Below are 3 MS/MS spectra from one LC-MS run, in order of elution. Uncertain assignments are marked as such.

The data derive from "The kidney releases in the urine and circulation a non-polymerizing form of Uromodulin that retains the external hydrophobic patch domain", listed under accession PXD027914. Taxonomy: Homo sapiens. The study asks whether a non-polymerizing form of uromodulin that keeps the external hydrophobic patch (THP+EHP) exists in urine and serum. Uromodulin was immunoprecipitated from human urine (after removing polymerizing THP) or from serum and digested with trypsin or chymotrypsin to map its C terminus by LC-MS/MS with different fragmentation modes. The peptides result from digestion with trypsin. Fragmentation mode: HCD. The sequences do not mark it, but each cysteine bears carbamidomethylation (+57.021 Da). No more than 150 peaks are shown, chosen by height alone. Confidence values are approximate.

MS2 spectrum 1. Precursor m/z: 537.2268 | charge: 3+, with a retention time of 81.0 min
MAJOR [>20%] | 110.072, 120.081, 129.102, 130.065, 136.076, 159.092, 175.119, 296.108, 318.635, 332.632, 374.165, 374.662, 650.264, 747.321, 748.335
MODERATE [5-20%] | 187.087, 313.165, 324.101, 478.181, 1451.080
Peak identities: 175.119 = y1+ +R | 650.264 = y4+ +WCE | 747.321 = y5+ +P | 374.165 = y5++ | 324.101 = b2+ +CY | 478.181 = b4+ +PG | 296.108 = a2+ | 136.076 = Y immonium | 159.092 = W immonium
Proposed sequence: CYPGWQAPWCER
Assignment confidence: fairly high, 90%
Not ruled out: -
Mods: only the fixed ones; Share of listed intensity explained: 55%; Source protein: Hyaluronidase-1 (HYAL1, Q12794)

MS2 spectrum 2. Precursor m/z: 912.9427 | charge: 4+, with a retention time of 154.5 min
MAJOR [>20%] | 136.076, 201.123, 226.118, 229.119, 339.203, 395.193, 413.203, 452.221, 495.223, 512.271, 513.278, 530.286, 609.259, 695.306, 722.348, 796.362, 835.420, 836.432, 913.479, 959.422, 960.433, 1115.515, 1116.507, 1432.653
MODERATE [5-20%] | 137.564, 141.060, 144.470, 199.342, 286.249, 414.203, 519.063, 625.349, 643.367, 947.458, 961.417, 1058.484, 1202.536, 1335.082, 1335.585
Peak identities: 452.221 = y4+ | 695.306 = y6+ +NE | 796.362 = y7+ +T | 959.422 = y8+ +Y | 1058.484 = y9+ +V | 1115.515 = y10+ +G | 1202.536 = y11+ +S | 229.119 = b2+ +DI | 530.286 = b5+ +TTV | 643.367 = b6+ +I | 413.203 = b4-H2O+ | 512.271 = b5-H2O+ | 625.349 = b6-H2O+ | 201.123 = a2+ | 226.118 = internal PQ | 339.203 = internal IPQ | 495.223 = internal PPDNA | 609.259 = internal PPDNAN | 136.076 = Y immonium | 414.203 = b4-H2O+ iso1 | 513.278 = b5-H2O+ iso1 | 960.433 = y8+ iso1
Proposed sequence: DITTVIPQIPPDNANIIECIDNSGVYTNEYGGR
Assignment confidence: fairly high, 90%
Not ruled out: -
Mods: only the fixed ones; Share of listed intensity explained: 70%; Source protein: Desmoglein-1 (DSG1, Q02413)

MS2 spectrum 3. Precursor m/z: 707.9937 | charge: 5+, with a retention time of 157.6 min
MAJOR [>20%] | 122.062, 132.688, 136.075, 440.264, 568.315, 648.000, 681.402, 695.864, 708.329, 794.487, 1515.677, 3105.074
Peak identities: 440.264 = y4+ | 568.315 = y5+ +Q | 681.402 = y6+ +L | 794.487 = y7+ +L
Proposed sequence: WLLNGQPLSMVPPDPHHLLPDGTLLLLQPPAR
Assignment confidence: low, 60%
Not ruled out: -